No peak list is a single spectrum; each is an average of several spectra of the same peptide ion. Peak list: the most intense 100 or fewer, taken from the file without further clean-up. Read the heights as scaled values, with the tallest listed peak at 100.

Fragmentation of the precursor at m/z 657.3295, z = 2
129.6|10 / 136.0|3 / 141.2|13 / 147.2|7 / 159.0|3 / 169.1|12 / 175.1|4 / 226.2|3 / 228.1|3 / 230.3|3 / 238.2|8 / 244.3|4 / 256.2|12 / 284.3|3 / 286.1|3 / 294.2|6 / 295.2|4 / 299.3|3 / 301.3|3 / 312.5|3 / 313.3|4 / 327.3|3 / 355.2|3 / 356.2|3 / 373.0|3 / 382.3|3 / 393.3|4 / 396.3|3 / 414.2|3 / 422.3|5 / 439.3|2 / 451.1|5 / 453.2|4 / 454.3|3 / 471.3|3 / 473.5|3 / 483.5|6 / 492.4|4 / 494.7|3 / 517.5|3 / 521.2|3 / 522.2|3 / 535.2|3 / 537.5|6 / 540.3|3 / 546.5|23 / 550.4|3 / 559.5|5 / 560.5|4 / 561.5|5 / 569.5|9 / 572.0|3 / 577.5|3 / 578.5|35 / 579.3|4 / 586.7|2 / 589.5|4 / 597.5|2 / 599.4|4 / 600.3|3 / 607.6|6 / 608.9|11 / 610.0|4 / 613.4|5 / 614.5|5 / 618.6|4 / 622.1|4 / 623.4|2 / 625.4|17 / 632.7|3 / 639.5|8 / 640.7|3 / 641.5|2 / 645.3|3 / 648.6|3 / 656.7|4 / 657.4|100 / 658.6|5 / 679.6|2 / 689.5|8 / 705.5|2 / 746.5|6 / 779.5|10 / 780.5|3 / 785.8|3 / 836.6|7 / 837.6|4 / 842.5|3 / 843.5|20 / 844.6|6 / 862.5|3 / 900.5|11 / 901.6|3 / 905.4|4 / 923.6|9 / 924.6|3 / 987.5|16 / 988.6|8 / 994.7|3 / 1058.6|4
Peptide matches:
- ASPASGPGPAQVM[+15.9949]K (99%)
Chemical formula: C55H92N16O19S
Calculated mass: 1312.6445 Da
Intensity explained: 35%
Backbone bonds with an ion: 11 of 13
Order taken from the database: A1-S2, P9-A10
Fragment annotation:
147.2,y1
294.2,y2
393.3,y3
521.2,y4
689.5,y6
746.5,y7
843.5,y8
422.3,y8^2+
900.5,y9
987.5,y10
1058.6,y11
578.5,y12^2+
159.0,b2
256.2,b3
327.3,b4
414.2,b5
471.3,b6
625.4,b8
141.2,b2-18
238.2,b3-18
396.3,b5-18
453.2,b6-18
228.1,a3
299.3,a4
540.3,a7
648.6,precursor-18^2+
844.6,y8 isotope
901.6,y9 isotope
988.6,y10 isotope

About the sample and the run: The sample analysed here came from Zea mays. Fragmentation technique: HCD. Fragment m/z values are accurate only to about 0.5.